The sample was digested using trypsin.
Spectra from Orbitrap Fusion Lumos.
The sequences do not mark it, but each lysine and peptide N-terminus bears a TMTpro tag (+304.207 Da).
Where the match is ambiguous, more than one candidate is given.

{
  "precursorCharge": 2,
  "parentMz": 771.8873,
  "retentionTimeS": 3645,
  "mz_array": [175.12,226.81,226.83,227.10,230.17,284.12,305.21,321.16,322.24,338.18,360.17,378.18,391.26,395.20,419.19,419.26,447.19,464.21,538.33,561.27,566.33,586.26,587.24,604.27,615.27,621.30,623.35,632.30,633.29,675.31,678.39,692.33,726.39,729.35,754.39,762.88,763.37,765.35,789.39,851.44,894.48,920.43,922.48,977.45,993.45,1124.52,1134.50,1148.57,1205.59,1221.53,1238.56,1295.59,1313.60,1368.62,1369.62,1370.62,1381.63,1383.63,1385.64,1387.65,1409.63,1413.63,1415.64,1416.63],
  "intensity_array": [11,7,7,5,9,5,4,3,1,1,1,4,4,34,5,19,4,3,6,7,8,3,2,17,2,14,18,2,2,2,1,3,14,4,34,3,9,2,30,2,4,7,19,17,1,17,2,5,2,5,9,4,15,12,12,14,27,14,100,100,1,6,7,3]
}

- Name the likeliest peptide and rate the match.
  NFGMPAPEGYR - secure, 99%

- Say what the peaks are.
  - 175.12: y1
- 227.10: int PE
- 284.12: int PEG
- 305.21: intact tag
- 321.16: y2-NH3
- 338.18: y2
- 378.18: y3-NH3
- 391.26: a1
- 395.20: y3
- 419.26: b1
- 447.19: int PEGY
- 538.33: a2
- 566.33: b2
- 604.27: y5-NH3
- 615.27: int PAPEGY
- 621.30: y5
- 623.35: b3
- 675.31: y6-NH3
- 692.33: y6
- 726.39: a4
- 754.39: b4
- 762.88: precursor-H2O^2
- 763.37: precursor-NH3^2
- 789.39: y7
- 851.44: b5
- 894.48: a6
- 920.43: y8
- 922.48: b6
- 977.45: y9
- 1124.52: y10
- 1148.57: b8
- 1205.59: b9